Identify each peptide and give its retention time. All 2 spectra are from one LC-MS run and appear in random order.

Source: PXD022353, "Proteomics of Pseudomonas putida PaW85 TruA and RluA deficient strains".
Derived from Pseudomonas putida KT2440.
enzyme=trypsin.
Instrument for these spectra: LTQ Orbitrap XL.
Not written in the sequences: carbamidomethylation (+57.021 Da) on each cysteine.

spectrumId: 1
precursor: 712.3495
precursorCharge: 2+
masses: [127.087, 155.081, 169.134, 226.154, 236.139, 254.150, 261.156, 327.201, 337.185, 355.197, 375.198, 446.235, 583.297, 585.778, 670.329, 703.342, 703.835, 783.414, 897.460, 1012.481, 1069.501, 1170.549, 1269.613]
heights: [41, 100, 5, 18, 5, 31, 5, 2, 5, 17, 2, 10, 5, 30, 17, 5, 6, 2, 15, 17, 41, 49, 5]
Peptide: GPVTGN(deam)NISHANNK
Confidence in the match: 95%
Fragment ions: {"y2+ +NK": 261.156, "y3+ +N": 375.198, "y4+ +A": 446.235, "y5+ +H": 583.297, "y6+ +S": 670.329, "y7+ +I": 783.414, "y8+ +N": 897.460, "y9+ +N(deam)": 1012.481, "y10+ +G": 1069.501, "y11+ +T": 1170.549, "y11++": 585.778, "y12+ +V": 1269.613, "b2+ +GP": 155.081, "b3+ +V": 254.150, "b4+ +T": 355.197, "b3-H2O+": 236.139, "b4-H2O+": 337.185, "a2+": 127.087, "a3+": 226.154, "a4+": 327.201, "prec-H2O++": 703.342, "prec-NH3++": 703.835}
Recorded at 34.8 min

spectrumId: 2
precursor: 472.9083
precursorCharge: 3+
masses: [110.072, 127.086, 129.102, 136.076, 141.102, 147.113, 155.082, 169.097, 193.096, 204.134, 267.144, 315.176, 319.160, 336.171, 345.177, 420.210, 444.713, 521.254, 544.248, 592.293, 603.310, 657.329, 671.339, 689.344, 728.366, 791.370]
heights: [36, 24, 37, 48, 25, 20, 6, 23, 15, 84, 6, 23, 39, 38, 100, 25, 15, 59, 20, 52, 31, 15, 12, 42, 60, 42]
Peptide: GYSHVLAPATTN(deam)GK
Confidence in the match: 99%
Fragment ions: {"y1+ +K": 147.113, "y2+ +G": 204.134, "y3+ +N(deam)": 319.160, "y4+ +T": 420.210, "y5+ +T": 521.254, "y6+ +A": 592.293, "y7+ +P": 689.344, "y7++": 345.177, "b5+": 544.248, "b6+ +L": 657.329, "b7+ +A": 728.366, "y1-H2O+": 129.102, "y7-H2O+": 671.339, "y7-H2O++": 336.171, "a2+": 193.096, "int. AP-CO": 141.102, "int. AP": 169.097, "H immonium": 110.072, "Y immonium": 136.076}
Recorded at 62.3 min